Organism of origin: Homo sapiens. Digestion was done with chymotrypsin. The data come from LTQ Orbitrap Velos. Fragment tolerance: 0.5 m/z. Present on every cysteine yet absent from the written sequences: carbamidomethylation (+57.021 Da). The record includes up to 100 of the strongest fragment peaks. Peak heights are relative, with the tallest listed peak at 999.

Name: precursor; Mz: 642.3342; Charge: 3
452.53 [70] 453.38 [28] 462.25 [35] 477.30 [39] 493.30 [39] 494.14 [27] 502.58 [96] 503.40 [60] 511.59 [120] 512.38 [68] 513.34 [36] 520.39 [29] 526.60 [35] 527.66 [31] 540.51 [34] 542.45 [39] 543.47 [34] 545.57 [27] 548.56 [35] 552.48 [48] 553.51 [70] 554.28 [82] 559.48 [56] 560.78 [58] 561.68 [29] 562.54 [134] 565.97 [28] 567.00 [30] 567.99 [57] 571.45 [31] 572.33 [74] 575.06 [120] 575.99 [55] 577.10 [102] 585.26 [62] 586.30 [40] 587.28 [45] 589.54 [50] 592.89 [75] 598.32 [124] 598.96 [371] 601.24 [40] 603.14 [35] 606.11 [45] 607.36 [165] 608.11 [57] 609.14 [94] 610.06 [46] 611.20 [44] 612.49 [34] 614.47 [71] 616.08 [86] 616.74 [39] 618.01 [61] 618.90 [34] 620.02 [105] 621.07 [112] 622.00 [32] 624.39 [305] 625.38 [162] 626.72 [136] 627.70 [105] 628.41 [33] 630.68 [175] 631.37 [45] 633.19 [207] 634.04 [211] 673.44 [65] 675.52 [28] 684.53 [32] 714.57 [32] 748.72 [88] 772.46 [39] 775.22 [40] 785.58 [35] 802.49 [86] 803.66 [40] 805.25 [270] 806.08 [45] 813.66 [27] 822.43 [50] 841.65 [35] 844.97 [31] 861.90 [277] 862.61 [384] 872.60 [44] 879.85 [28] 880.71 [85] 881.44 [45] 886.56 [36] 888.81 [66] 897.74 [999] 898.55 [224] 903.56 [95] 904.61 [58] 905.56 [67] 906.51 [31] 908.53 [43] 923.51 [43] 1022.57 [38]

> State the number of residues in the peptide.
17 residues in total.

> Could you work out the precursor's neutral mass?
1923.981 Da, obtained as 3 × (m/z − 1.00728).

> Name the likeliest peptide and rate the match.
{"ILHDDEVTVTEDKINAL": "99%"}

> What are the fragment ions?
{"897.74": "b16(2+)", "598.96": "b16(3+)", "861.90": "b15(2+)", "805.25": "b14(2+)", "626.72": "b11(2+)", "562.54": "b10(2+)", "575.06": "b15(3+)", "903.56": "y8", "748.72": "b13(2+)", "802.49": "y7", "673.44": "y6", "904.61": "y8 isotope", "822.43": "b7", "923.51": "b8", "803.66": "y7 isotope", "1022.57": "b9"}